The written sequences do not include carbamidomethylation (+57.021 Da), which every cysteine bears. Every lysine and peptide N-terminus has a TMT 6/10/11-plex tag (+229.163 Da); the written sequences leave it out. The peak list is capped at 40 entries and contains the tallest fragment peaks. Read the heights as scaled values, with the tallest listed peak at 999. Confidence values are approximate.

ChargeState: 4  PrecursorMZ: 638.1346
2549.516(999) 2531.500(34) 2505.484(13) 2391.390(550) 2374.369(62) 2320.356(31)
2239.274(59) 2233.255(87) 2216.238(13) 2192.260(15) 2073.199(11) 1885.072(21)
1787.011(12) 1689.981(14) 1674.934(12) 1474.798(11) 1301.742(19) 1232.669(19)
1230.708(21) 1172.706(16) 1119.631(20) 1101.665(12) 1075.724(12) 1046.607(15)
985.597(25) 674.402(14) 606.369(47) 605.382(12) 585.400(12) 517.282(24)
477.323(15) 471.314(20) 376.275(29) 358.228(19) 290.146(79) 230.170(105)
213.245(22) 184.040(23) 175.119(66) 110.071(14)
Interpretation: CLKGEGEIEKLQTK (0.90)
PTMs: only the fixed ones | Cleavages seen: 7 of 13 | Protein: Early endosome antigen 1 (EEA1, Q15075) | Protein positions: 1299-1312 | Measured neutral mass: 2548.509 Da | Residues the ladder does not order: C1-K3, G4-E5, G6-E7, I8-E9, K10-L11
Explained peaks: 230.170 tag ion; 376.275 y1; 477.323 y2; 605.382 y3; 1046.607 b5; 1075.724 y5; 1232.669 b7; 1474.798 b9; 1689.981 y11; 2073.199 b12; 2549.516 prec

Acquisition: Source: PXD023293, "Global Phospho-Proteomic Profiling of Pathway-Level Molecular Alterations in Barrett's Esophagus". The origin of the sample is Homo sapiens. Sample details: material: esophageal biopsy; multiplexed: Barrett's esophagus, paired adjacent normal and non-Barrett's control biopsies. Cleaved with trypsin. MS/MS acquired on Q Exactive HF-X. These are deconvoluted peaks, so an ion of higher charge, the precursor included, can appear at its 1+ m/z.